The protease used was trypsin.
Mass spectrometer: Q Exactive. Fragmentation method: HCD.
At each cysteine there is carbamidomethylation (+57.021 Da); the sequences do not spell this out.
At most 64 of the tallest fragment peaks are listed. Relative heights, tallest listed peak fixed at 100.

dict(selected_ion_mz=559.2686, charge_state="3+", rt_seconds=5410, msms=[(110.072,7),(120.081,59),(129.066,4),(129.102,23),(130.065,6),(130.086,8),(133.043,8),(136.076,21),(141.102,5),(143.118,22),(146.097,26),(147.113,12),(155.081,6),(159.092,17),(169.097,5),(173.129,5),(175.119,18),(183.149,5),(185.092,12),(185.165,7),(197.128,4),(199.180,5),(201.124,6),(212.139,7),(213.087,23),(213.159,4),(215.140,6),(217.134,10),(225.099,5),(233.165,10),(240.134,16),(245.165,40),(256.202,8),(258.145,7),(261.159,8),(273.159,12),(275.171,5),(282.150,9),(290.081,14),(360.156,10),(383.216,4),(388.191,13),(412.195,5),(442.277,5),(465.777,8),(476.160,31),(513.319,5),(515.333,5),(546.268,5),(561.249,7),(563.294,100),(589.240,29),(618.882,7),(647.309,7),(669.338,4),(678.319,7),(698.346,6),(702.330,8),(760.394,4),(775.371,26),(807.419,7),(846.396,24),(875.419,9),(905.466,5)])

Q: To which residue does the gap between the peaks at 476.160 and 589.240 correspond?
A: Gap 113.080: leucine or isoleucine (L/I), residue mass 113.084.

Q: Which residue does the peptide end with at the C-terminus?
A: That is arginine (R).

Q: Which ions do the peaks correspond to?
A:
* 175.119 = y1
* 563.294 = y4
* 282.150 = y4^2
* 678.319 = y5
* 775.371 = y6
* 388.191 = y6^2
* 290.081 = b2
* 476.160 = b3
* 589.240 = b4
* 702.330 = b5
* 546.268 = y4-NH3
* 133.043 = a1
* 561.249 = a4
* 141.102 = int(AP-CO)
* 169.097 = int(AP)
* 185.092 = int(PD-CO)
* 213.087 = int(PD)
* 136.076 = imm. Y
* 159.092 = imm. W

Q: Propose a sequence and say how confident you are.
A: CEWLIQAPDPYQR
Reliability: confident

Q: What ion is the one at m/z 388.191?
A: mz=388.191; ion=y6^2; description=the last 6 residues (PDPYQR), charge 2+

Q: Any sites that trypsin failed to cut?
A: Missed sites: 0.

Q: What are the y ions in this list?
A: y1, y4, y5 and y6.

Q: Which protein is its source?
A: Neuropilin-1 (NRP1, O14786), residues 54 to 66.